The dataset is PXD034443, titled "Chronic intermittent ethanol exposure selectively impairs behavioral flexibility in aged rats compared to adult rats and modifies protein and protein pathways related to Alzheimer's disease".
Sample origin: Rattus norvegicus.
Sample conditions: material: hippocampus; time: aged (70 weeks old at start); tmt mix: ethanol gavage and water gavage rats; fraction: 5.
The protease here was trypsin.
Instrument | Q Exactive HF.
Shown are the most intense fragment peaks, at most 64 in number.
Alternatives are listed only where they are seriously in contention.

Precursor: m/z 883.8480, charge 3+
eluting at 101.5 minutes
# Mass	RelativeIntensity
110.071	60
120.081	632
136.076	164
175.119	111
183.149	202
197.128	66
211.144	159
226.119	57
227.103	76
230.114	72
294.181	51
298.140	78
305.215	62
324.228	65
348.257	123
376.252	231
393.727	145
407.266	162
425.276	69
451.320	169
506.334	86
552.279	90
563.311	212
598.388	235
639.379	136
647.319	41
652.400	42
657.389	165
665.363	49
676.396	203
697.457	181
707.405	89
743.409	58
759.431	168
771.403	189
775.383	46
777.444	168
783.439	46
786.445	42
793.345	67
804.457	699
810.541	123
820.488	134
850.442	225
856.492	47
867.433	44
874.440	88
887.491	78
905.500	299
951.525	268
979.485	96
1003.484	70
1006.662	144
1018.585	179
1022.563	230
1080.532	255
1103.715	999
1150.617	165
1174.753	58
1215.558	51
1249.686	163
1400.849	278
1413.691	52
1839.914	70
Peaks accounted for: 451.320: y1 | 598.388: y2 | 697.457: y3 | 810.541: y4 | 1006.662: y6 | 1103.715: y7 | 1174.753: y8 | 652.400: y9++ | 1400.849: y10 | 376.252: b1 | 657.389: b4 | 804.457: b5 | 951.525: b6 | 1022.563: b7 | 1150.617: b8 | 1249.686: b9 | 639.379: b4-H2O | 786.445: b5-H2O | 348.257: a1 | 197.128: int. VP | 227.103: int. PQ(+0.98) | 294.181: int. PPV | 298.140: int. PQ(+0.98)A | 407.266: int. PPVL | 506.334: int. PPVLV | 647.319: int. PPSFFA | 120.081: imm F | 305.215: cleaved tag
Peptide matches:
1. (+304.21)-APPSFFAQVPQ(+0.98)APPVLVFK(+304.21) (prob. 98%)
Mods: a TMTpro tag on the N-terminus, deamidation on Q11 and a TMTpro tag on K19 | Molecular formula: C117[13C]14H199N23[15N]4O30 | Calculated mass: 2648.5227 Da | Error: -0.2 ppm | Intensity explained: 58% | Bonds covered: 15 of 18 | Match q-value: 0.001 | Protein's organism: Rattus norvegicus | Measured neutral mass: 2648.522 Da